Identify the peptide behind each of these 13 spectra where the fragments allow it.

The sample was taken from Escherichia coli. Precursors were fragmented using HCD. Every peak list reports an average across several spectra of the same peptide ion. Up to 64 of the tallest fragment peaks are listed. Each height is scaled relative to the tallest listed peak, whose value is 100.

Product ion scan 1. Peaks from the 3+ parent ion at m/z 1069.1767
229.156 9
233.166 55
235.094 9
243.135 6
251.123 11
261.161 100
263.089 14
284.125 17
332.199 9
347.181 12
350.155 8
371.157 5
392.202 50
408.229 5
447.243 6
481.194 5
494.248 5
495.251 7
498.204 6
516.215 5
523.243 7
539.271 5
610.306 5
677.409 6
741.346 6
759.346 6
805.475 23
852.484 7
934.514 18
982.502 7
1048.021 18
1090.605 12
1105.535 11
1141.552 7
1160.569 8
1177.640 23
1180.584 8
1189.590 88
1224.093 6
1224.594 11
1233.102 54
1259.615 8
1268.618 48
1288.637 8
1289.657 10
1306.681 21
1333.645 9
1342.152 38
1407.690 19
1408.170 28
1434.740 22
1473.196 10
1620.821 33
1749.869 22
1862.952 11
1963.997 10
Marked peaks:
- y5+, 677.409
- y7+, 805.475
- y8+, 934.514
- y10+, 1090.605
- y11+, 1177.640
- y12+, 1306.681
- y13+, 1434.740
- y14+, 1620.821
- y15+, 1749.869
- y16+, 1862.952
- y17+, 1963.997
- y17++, 982.502
- y18++, 1048.021
- y19++, 1105.535
- y21++, 1189.590
- y22++, 1233.102
- y23++, 1268.618
- y24++, 1342.152
- y26++, 1473.196
- b2+, 261.161
- b3+, 392.202
- b4+, 523.243
- b6+, 741.346
- y12-NH3+, 1289.657
- y21-H2O++, 1180.584
- y22-H2O++, 1224.093
- y22-NH3++, 1224.594
- y23-H2O++, 1259.615
- y24-NH3++, 1333.645
- a2+, 233.166
- a4+, 495.251
- internal-MM-CO, 235.094
- internal-LE, 243.135
- internal-MM, 263.089
- internal-PAD, 284.125
- internal-MFA, 350.155
- internal-SPAD, 371.157
- internal-MMFA, 481.194
- internal-PADMT, 516.215
Rank 1: LFMMFASPADMTLEWQESGVEGANRFLK
Assignment confidence: 0.99

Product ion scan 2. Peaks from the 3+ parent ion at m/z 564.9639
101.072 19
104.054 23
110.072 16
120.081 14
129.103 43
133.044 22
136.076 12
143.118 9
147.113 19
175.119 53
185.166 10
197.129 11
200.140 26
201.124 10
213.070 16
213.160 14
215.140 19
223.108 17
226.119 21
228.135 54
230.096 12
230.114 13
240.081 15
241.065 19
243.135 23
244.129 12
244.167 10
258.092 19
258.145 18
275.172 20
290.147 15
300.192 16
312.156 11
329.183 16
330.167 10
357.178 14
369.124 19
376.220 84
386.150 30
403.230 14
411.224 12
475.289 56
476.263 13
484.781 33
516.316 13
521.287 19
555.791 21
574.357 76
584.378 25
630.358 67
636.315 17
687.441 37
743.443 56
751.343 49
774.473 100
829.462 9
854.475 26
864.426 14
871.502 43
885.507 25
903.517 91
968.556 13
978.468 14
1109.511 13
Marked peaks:
- y1+, 175.119
- y4+, 521.287
- y5+, 636.315
- y6+, 751.343
- y7+, 864.426
- y8+, 978.468
- y9+, 1109.511
- b6+, 584.378
- b8+, 829.462
- imm M, 104.054
Rank 1: KTAALVMNIDDMSKR
Assignment confidence: 0.90

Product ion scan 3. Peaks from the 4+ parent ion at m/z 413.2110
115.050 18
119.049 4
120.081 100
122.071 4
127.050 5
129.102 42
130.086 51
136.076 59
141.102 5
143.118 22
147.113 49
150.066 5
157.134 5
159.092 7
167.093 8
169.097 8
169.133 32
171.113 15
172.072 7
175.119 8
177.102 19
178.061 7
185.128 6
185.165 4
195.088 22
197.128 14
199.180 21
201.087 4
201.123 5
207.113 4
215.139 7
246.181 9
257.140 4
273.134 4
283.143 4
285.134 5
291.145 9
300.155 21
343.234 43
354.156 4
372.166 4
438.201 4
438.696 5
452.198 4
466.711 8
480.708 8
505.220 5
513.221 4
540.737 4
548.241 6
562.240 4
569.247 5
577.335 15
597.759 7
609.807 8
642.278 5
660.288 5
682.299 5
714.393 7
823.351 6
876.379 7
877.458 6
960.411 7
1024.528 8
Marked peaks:
- y1+, 147.113
- y2+, 246.181
- y3+, 343.234
- y5+, 577.335
- y6+, 714.393
- y7+, 877.458
- y8+, 1024.528
- y10++, 609.807
- b2+, 171.113
- y1-H2O+, 129.102
- y1-NH3+, 130.086
- a2+, 143.118
- internal-GG, 115.050
- internal-AP-CO, 141.102
- internal-GH-CO, 167.093
- internal-AP, 169.097
- internal-PV-CO, 169.133
- internal-GGG, 172.072
- internal-GH, 195.088
- internal-PV, 197.128
- internal-HF-CO, 257.140
- internal-HF, 285.134
- internal-HYA, 372.166
- internal-GHFY, 505.220
- imm F, 120.081
- imm Y, 136.076
Rank 1: LGGGFGHFYHYAPVK
Assignment confidence: 0.99

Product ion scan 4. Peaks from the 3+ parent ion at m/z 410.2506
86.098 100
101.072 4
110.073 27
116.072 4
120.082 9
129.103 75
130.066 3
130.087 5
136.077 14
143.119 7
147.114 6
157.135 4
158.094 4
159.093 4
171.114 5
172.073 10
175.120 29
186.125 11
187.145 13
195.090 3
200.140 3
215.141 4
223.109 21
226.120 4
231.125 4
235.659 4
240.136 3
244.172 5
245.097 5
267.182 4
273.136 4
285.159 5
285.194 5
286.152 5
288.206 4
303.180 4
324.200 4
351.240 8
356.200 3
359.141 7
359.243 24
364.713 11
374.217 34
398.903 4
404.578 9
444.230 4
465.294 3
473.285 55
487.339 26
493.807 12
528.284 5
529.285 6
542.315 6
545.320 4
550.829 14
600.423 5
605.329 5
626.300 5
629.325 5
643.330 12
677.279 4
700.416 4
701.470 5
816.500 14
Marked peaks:
- y1+, 175.120
- y2+, 288.206
- y3+, 359.243
- y4+, 487.339
- y4++, 244.172
- y5+, 600.423
- y6+, 701.470
- y6++, 351.240
- y7+, 816.500
- y8++, 465.294
- y9++, 493.807
- y10++, 550.829
- b5+, 528.284
- b6+, 629.325
- y1-NH3+, 158.094
- y4-NH3++, 235.659
- y10-NH3++, 542.315
- b2-NH3+, 226.120
- prec-NH3+++, 404.578
- internal-NGI, 285.159
- imm L/I, 86.098
Rank 1: KNGIDTLKALR
Assignment confidence: 0.99

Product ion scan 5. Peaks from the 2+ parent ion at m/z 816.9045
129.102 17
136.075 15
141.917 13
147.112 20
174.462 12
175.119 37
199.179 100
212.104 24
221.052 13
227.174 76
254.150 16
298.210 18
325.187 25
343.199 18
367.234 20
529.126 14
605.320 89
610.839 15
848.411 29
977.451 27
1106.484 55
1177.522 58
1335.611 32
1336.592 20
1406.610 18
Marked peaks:
- y1+, 175.119
- y4+, 605.320
- y6+, 848.411
- y7+, 977.451
- y8+, 1106.484
- y9+, 1177.522
- y11+, 1335.611
- y12+, 1406.610
- b2+, 227.174
- b3+, 298.210
- b4-H2O+, 367.234
- a2+, 199.179
- internal-LASA, 343.199
- y11+ iso1, 1336.592
Rank 1: LLASAAQ[Deamidated]ENEPFWR
Assignment confidence: 0.55
Alternatives: LLASAAQEN[Deamidated]EPFWR, 0.45
The peaks do not settle the modification site.

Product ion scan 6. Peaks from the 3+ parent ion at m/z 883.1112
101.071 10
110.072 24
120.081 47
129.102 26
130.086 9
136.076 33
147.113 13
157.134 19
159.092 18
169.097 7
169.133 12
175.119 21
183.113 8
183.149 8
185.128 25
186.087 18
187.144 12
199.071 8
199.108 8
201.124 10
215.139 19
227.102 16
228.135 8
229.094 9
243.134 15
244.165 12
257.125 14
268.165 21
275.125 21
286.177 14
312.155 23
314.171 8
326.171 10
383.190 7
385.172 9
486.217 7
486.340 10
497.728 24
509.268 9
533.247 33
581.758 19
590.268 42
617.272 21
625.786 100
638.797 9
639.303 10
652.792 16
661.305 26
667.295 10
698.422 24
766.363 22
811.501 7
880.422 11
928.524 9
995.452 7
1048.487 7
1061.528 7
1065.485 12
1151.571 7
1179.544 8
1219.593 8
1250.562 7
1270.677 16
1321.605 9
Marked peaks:
- y1+, 147.113
- y11+, 1270.677
- b2+, 185.128
- b3+, 286.177
- y1-H2O+, 129.102
- y1-NH3+, 130.086
- b3-H2O+, 268.165
- a2+, 157.134
- imm H, 110.072
- imm F, 120.081
- imm Y, 136.076
- imm W, 159.092
Rank 1: LATLEWGSAFN[Deamidated]WPEHYVIINGTK
Assignment confidence: 0.55

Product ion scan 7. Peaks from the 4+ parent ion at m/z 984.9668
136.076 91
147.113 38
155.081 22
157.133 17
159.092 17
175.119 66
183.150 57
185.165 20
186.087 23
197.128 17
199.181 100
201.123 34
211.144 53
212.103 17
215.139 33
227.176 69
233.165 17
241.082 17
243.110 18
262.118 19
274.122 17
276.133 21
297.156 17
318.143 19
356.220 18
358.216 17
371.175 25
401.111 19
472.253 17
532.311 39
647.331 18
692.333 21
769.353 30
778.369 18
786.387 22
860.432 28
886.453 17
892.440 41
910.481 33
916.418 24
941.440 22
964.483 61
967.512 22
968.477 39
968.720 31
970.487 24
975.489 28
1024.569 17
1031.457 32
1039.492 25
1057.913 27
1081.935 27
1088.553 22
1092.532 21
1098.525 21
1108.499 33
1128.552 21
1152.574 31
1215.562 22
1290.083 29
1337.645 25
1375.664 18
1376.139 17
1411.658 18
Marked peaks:
- y1+, 147.113
- y5+, 532.311
- y6+, 647.331
- y7+, 778.369
- y10+, 1108.499
- y23++, 1290.083
- y23+++, 860.432
- b2+, 227.176
- b3+, 356.220
- y24-H2O++, 1337.645
- a2+, 199.181
- internal-PLF, 358.216
- internal-C[Carbamidomethyl]PL, 371.175
Rank 1: LLEEC[Carbamidomethyl]PLFN[Deamidated]AGIGAVFTRDETHELDAC[Carbamidomethyl]VMDGNTLK
Assignment confidence: 0.60

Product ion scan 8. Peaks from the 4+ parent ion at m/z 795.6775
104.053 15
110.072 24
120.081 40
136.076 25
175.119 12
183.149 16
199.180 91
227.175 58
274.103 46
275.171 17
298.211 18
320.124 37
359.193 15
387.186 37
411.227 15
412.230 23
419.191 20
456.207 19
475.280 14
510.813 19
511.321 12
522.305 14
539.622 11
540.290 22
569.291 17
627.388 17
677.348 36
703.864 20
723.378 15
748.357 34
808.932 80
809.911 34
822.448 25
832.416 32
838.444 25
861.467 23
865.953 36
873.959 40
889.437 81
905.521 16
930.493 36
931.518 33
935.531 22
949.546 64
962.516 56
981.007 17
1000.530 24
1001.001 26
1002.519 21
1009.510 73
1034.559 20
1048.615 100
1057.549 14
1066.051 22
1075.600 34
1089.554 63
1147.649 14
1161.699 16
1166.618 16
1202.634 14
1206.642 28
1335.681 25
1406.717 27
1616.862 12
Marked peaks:
- y3+, 275.171
- y4+, 412.230
- y5+, 540.290
- y6+, 677.348
- y8+, 861.467
- y9+, 962.516
- y10+, 1075.600
- y11+, 1206.642
- y12+, 1335.681
- y13+, 1406.717
- y13++, 703.864
- y15+, 1616.862
- y15++, 808.932
- y15+++, 539.622
- b2+, 227.175
- b3+, 298.211
- b9+, 949.546
- b9++, 475.280
- b10+, 1048.615
- b11+, 1161.699
- y19-H2O++, 1001.001
- a2+, 199.180
- internal-PLAE, 411.227
- imm M, 104.053
- imm H, 110.072
Rank 1: LLAITHVSNVLGTEN[Deamidated]PLAEMITLAHQHGAK
Assignment confidence: 0.65
Alternatives: LLAITHVSN[Deamidated]VLGTENPLAEMITLAHQHGAK, 0.30
The peaks do not settle the modification site.

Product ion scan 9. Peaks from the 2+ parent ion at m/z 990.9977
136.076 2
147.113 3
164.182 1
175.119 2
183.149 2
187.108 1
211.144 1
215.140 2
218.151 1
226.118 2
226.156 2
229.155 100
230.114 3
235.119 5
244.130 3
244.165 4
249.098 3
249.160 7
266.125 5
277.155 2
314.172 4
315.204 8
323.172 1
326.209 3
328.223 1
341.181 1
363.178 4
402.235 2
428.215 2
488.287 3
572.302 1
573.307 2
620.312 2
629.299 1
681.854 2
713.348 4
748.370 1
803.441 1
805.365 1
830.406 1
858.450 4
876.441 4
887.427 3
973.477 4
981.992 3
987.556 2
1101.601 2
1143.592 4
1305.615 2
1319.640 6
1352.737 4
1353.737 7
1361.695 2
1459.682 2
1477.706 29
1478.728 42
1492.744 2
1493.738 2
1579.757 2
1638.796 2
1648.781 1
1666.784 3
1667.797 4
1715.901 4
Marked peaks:
- y1+, 147.113
- y2+, 218.151
- y3+, 315.204
- y4+, 402.235
- y6+, 620.312
- b6+, 803.441
- b8+, 987.556
- b9+, 1101.601
- b11+, 1361.695
- b12+, 1492.744
- b13+, 1579.757
- b14+, 1666.784
- b14-H2O+, 1648.781
- a14+, 1638.796
- prec-H2O++, 981.992
- imm Y, 136.076
- b12+ iso1, 1493.738
- b14+ iso1, 1667.797
Rank 1: LIYRQEALNMEMSSPAK
Assignment confidence: 0.90

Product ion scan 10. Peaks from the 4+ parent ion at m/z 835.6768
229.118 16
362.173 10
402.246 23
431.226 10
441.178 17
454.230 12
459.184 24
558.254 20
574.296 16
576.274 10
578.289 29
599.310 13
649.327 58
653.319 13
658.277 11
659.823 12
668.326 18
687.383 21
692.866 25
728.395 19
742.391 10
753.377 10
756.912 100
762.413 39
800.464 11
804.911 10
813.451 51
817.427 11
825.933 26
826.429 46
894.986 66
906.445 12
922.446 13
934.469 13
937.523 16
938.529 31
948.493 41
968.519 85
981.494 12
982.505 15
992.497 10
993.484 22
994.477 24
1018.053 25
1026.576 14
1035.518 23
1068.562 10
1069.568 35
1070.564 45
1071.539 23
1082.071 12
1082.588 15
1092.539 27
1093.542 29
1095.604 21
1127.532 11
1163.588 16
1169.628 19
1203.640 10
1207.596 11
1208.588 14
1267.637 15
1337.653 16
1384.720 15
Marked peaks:
- y12++, 728.395
- y13++, 756.912
- y14++, 813.451
- y15++, 894.986
- y16++, 968.519
- y17++, 1018.053
- y18++, 1082.071
- y20++, 1203.640
- y25++++, 753.377
- b2+, 229.118
- b8+, 934.469
- b11++, 653.319
- b17++, 993.484
- y9-NH3+, 1095.604
- internal-QPEV, 454.230
- y18++ iso1, 1082.588
Rank 1: LDTFEAEKN[Deamidated]QQVFYIGTNQPEVLTEIRR
Assignment confidence: 0.90

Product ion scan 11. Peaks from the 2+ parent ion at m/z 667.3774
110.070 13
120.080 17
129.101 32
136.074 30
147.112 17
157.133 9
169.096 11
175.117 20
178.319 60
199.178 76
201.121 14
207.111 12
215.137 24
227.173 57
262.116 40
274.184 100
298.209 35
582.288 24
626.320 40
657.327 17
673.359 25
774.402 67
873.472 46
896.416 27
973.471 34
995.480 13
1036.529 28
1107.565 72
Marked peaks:
- y1+, 175.117
- y2+, 274.184
- y6+, 673.359
- y7+, 774.402
- y8+, 873.472
- y9+, 1036.529
- y10+, 1107.565
- b2+, 227.173
- b3+, 298.209
- a2+, 199.178
- internal-VT, 201.121
- imm Y, 136.074
Rank 1: LIAYVTGVQN[Deamidated]VR
Assignment confidence: 0.99

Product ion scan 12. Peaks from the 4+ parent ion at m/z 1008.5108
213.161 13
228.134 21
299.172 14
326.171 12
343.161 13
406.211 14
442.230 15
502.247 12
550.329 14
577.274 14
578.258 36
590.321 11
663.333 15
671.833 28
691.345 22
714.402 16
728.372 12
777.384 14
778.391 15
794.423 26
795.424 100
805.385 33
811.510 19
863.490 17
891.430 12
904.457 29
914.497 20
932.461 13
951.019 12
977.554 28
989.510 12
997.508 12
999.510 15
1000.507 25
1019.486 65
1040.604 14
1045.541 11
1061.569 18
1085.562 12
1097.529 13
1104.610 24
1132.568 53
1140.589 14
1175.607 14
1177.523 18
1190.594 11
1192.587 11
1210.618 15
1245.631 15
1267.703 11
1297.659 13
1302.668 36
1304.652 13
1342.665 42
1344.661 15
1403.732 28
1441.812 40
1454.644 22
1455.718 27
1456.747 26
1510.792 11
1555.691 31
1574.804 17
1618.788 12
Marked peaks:
- y5+, 577.274
- y8+, 891.430
- y11+, 1177.523
- y14+, 1454.644
- y15+, 1555.691
- y4-H2O+, 502.247
- b4-H2O++, 228.134
Rank 1: KIAC[Carbamidomethyl]LSALAAVLAFTAGTSVAATSTVTGGYAQSDAQGQMNK
Assignment confidence: 0.60

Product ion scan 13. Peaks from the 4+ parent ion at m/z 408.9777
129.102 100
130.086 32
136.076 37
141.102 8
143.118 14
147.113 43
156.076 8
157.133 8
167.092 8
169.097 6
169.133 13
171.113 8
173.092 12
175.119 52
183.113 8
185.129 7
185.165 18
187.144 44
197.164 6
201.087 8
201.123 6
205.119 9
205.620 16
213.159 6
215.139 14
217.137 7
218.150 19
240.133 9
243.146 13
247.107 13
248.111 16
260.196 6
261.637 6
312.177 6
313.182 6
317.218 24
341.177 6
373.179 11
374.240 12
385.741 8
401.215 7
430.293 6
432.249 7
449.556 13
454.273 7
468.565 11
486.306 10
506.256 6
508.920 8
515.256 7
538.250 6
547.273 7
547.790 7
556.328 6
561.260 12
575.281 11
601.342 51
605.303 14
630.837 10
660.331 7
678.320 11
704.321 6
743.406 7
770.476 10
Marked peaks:
- y1+, 147.113
- y2+, 218.150
- y3+, 317.218
- y7+, 770.476
- y7++, 385.741
- y8++, 454.273
- y11++, 630.837
- b9++, 538.250
- y1-H2O+, 129.102
- y1-NH3+, 130.086
- y2-NH3+, 201.123
Rank 1: KLMSEHHPDKLVAK
Assignment confidence: 0.99